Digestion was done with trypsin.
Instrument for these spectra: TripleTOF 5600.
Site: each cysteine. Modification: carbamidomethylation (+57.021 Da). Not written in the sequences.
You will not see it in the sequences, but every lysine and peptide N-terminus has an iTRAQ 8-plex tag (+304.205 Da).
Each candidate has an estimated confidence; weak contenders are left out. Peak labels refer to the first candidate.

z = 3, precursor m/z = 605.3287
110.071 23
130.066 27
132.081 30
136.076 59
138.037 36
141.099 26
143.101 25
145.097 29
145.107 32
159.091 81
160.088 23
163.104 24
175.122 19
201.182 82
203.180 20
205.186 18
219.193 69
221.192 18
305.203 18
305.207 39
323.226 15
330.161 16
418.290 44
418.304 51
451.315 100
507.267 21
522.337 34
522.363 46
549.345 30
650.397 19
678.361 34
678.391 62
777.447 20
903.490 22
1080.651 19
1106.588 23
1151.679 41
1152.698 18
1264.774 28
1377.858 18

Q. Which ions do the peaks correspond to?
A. 522.363: y2, 418.304: b1, 549.345: b2, 678.391: b3, 1106.588: b8, 650.397: a3, 159.091: Imm-W

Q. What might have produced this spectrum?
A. LMEVGSANWAK (99%)

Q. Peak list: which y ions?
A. y2.

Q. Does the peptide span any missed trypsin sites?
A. Missed sites: 0.